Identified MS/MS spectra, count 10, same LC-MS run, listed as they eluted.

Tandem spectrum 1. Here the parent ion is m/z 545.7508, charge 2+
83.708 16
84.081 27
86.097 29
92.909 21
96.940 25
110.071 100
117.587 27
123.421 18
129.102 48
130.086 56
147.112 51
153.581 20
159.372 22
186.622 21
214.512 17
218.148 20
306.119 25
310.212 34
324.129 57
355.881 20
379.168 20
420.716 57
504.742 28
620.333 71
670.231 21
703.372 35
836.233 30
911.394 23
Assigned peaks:
147.112 y1
620.333 y6
324.129 b3
129.102 y1-H2O
130.086 y1-NH3
306.119 b3-H2O
84.081 immonium K-NH3
110.071 immonium H
Suggested sequence: ADHM[Oxidation]PYGGVK (90%)

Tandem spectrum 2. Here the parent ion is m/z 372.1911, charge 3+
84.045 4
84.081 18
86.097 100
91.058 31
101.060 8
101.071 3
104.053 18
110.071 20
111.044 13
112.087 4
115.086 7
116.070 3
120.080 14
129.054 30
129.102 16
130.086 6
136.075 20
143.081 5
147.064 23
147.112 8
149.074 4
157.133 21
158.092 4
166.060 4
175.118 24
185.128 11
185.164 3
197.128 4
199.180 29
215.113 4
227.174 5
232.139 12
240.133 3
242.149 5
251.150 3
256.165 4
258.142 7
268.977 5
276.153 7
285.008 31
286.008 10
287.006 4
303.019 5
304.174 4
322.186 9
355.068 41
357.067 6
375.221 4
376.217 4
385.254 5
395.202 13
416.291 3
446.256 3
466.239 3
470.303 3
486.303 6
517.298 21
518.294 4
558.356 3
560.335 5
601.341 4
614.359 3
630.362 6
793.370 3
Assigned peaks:
175.118 y1
232.139 y2
395.202 y3
466.239 y4
185.128 b2
322.186 b3
158.092 y1-NH3
215.113 y2-NH3
304.174 b3-H2O
157.133 a2
84.045 immonium E-H2O
86.097 immonium L/I
110.071 immonium H
112.087 immonium R-NH3
136.075 immonium Y
Suggested sequence: AIHPETAYGR (99%)

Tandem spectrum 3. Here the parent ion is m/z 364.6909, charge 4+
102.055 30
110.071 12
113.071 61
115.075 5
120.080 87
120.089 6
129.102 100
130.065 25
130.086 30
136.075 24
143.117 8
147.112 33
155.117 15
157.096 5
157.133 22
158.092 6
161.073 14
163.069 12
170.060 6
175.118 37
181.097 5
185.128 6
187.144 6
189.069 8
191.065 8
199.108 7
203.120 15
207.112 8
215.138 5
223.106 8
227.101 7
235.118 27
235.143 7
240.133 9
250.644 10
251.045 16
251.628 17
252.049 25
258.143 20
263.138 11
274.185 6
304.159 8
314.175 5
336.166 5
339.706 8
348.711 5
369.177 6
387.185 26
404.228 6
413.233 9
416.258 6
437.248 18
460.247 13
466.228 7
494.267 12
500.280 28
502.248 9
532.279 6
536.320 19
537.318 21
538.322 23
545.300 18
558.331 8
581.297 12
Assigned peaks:
147.112 y1
502.248 y4
251.628 y4++
413.233 b7++
129.102 y1-H2O
130.086 y1-NH3
258.143 y2-H2O
387.185 y3-H2O
404.228 b7-H2O++
336.166 internal PHT
102.055 immonium E
110.071 immonium H
120.080 immonium F
Suggested sequence: FKPHTLTEPEEK (90%)

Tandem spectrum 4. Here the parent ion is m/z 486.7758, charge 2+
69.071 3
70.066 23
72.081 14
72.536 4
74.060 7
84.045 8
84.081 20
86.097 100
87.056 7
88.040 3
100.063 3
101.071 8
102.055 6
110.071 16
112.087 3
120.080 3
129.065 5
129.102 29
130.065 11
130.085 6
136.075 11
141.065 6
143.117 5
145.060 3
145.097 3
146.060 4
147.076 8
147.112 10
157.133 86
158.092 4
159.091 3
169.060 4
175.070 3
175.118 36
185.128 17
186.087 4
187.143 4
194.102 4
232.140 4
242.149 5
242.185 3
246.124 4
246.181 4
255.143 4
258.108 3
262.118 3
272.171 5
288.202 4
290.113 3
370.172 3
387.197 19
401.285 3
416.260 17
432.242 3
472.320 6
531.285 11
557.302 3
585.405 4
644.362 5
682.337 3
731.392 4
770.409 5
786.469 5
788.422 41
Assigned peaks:
175.118 y1
416.260 y4
531.285 y5
788.422 y8
185.128 b2
242.149 b3
158.092 y1-NH3
770.409 y8-H2O
157.133 a2
145.060 internal GS
258.108 internal DAA
72.081 immonium V
86.097 immonium L/I
88.040 immonium D
112.087 immonium R-NH3
Suggested sequence: AIGSIDAAVR (99%)

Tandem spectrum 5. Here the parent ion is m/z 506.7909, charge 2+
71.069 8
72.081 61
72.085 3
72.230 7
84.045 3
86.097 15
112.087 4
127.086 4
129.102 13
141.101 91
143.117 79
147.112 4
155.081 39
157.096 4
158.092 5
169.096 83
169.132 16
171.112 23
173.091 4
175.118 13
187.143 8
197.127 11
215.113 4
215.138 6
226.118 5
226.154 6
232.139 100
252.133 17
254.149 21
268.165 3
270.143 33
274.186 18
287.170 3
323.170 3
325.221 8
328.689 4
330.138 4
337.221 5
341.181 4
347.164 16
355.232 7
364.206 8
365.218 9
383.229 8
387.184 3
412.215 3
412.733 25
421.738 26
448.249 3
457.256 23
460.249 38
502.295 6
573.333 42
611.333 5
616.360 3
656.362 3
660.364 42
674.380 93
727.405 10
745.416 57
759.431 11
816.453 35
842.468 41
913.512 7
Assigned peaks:
175.118 y1
274.186 y2
502.295 y4
573.333 y5
287.170 y5++
660.364 y6
759.431 y7
816.453 y8
913.512 y9
457.256 y9++
197.127 b2
254.149 b3
158.092 y1-NH3
448.249 y9-H2O++
169.132 a2
226.154 a3
341.181 internal PGVS
387.184 internal SAVE
412.215 internal PGVSA
72.081 immonium V
84.045 immonium E-H2O
112.087 immonium R-NH3
Suggested sequence: VPGVSAVEVR (99%)
Likely also present: AVPATIIDGR (2+, m/z 506.79): b2 171.112, y2 232.139, b3 268.165, y3 347.164, y4 460.249, y6 674.380, y7 745.416, y8 842.468

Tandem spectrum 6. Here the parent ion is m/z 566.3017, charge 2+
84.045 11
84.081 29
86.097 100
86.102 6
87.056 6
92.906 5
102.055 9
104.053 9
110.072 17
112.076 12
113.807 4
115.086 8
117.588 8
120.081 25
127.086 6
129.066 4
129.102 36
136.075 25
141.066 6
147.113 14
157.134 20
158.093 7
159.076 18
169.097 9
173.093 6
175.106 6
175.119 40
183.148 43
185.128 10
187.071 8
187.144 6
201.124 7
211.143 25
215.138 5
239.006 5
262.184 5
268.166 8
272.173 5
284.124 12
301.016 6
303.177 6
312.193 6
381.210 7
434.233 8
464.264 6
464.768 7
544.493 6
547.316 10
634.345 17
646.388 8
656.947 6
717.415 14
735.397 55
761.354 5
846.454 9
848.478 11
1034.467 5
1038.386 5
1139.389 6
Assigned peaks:
175.119 y1
434.233 y4
547.316 y5
634.345 y6
735.397 y7
848.478 y8
187.071 b2
284.124 b3
158.093 y1-NH3
464.264 y9-H2O++
159.076 a2
312.193 internal PLT
86.097 immonium L/I
464.768 y9-H2O++ iso1
Suggested sequence: DAPLTSLSTAR (99%)

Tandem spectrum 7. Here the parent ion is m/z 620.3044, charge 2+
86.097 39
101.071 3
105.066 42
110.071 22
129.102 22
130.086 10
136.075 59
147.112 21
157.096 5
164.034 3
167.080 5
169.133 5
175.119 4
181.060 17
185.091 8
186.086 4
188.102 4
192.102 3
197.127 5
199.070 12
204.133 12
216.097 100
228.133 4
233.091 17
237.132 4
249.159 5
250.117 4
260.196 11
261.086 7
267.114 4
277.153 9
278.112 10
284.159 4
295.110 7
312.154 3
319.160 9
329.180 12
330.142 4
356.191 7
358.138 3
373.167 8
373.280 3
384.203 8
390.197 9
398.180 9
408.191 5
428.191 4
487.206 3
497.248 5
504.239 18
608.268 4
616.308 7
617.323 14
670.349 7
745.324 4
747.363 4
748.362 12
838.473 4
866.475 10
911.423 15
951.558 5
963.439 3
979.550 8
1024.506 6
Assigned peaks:
147.112 y1
204.133 y2
319.160 y3
390.197 y4
504.239 y5
617.323 y6
748.362 y7
911.423 y8
1024.506 y9
216.097 b2
329.180 b3
129.102 y1-H2O
130.086 y1-NH3
373.167 y4-NH3
199.070 b2-NH3
312.154 b3-NH3
188.102 a2
186.086 internal NA
228.133 internal IN
249.159 internal IY-CO
267.114 internal YM-CO
277.153 internal IY
295.110 internal YM
408.191 internal IYM
86.097 immonium L/I
101.071 immonium Q
136.075 immonium Y
Suggested sequence: SQIYMINADGK (99%)

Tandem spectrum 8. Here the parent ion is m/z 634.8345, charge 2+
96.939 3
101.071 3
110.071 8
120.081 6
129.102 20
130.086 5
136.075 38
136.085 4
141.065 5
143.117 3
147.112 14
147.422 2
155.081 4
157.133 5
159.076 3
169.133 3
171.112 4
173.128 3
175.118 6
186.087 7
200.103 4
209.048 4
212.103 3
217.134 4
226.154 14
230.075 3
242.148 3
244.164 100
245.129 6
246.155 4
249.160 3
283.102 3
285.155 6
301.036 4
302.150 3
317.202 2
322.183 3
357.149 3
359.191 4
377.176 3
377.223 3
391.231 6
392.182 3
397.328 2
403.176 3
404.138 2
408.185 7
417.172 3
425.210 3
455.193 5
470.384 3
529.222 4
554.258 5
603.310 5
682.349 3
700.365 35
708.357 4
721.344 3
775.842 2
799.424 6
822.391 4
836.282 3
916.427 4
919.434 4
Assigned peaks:
147.112 y1
377.223 y3
603.310 y5
700.365 y6
799.424 y7
186.087 b2
357.149 b4
129.102 y1-H2O
130.086 y1-NH3
682.349 y6-H2O
283.102 b3-NH3
Suggested sequence: ANNGLVPPEMVK (99%)

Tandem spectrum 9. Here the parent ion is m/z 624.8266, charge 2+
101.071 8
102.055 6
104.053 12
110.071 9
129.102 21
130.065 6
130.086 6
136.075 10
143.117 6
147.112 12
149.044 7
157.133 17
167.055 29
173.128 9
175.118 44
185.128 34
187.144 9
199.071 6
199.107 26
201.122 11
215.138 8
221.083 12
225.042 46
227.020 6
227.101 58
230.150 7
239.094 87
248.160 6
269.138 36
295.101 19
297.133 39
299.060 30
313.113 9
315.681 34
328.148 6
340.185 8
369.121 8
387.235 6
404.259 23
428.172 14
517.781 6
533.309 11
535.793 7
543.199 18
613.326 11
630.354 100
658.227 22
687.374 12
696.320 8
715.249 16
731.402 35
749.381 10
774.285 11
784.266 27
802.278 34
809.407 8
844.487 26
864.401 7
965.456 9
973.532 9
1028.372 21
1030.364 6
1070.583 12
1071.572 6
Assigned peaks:
147.112 y1
248.160 y2
749.381 y7
864.401 y8
965.456 y9
185.128 b2
129.102 y1-H2O
130.086 y1-NH3
230.150 y2-H2O
157.133 a2
102.055 immonium E
Suggested sequence: LAVTDGPFAETK (90%)

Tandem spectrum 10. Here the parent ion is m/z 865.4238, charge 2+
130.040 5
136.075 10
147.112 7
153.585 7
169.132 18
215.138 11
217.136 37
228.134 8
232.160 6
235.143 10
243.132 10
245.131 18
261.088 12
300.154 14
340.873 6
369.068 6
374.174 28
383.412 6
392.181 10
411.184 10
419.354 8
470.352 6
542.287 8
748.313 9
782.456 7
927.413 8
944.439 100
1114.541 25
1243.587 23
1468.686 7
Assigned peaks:
748.313 y6
944.439 y8
1114.541 y10
1243.587 y11
245.131 b2
374.174 b3
927.413 y8-NH3
1468.686 y13-NH3
217.136 a2
215.138 internal EL-CO
228.134 internal VQ
243.132 internal EL
261.088 internal ME
300.154 internal LEG
Suggested sequence: IMELEGLPVQENSRD (90%)

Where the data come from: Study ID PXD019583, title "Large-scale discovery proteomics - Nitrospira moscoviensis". The sample derives from Nitrospira moscoviensis. Sample conditions: run type: fraction series; strain: M-1; genome: NZ_CP011801.1; material: cells; medium: NOB mineral salts medium with nitrite; setting: membrane bioreactor, steady state; extract: soluble protein fraction, high pH reversed-phase fractionated; fraction: high pH fraction 3. Digestion of the proteins employed trypsin. Mass spectrometer: Q Exactive.